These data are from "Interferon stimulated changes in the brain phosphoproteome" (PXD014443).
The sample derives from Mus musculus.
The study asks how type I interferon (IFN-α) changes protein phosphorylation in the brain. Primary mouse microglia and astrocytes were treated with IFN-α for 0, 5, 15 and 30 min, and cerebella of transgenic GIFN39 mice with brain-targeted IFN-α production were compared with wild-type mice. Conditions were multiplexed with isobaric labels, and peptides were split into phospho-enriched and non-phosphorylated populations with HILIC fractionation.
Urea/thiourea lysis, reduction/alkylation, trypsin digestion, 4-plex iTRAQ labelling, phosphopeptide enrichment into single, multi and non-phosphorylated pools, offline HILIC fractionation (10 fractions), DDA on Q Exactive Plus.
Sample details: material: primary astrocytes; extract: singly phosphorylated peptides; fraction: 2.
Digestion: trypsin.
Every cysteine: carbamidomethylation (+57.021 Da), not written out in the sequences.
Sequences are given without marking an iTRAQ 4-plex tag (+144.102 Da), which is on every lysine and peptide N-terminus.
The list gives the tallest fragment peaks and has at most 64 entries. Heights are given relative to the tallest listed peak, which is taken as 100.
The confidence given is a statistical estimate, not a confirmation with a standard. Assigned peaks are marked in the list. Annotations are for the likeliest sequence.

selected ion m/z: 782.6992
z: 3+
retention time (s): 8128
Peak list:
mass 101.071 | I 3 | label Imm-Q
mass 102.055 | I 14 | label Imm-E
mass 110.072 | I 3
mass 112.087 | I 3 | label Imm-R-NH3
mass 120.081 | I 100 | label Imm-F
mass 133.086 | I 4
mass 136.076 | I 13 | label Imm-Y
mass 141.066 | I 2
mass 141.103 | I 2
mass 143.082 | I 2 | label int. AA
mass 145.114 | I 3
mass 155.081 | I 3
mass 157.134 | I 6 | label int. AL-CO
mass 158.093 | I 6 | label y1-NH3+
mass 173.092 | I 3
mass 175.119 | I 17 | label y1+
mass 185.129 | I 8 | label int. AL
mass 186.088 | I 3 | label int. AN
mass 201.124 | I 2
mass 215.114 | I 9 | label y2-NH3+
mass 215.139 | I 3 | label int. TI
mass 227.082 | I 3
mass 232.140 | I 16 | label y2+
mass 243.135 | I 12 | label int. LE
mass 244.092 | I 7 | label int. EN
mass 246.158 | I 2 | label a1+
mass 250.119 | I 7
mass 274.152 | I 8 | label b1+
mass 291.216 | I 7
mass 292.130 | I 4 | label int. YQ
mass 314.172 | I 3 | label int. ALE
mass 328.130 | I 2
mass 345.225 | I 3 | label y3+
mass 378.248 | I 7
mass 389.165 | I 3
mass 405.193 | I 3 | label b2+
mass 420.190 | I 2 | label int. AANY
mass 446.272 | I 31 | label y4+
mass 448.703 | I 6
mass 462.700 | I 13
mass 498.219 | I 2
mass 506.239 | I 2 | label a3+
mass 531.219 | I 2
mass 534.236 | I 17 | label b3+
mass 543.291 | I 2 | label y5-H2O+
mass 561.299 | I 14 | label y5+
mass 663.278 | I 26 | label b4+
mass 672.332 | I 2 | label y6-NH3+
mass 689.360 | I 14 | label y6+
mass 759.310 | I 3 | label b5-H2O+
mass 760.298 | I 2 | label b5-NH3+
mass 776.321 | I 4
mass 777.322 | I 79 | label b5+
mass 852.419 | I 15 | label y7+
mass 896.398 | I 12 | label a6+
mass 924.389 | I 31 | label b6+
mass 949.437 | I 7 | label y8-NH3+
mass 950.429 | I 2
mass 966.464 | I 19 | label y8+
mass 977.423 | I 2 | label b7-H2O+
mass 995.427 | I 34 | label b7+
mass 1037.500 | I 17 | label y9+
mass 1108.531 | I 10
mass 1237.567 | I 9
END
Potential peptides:
1. EMEENFALEAANYQDTIGR at M+1 | 90%
Modified residues: only the fixed ones
Calculated mass: 2344.0763 Da
Share of listed intensity explained: 85%
Bonds covered: 16 of 18
Observed mass: 2345.076 Da (M+1 peak)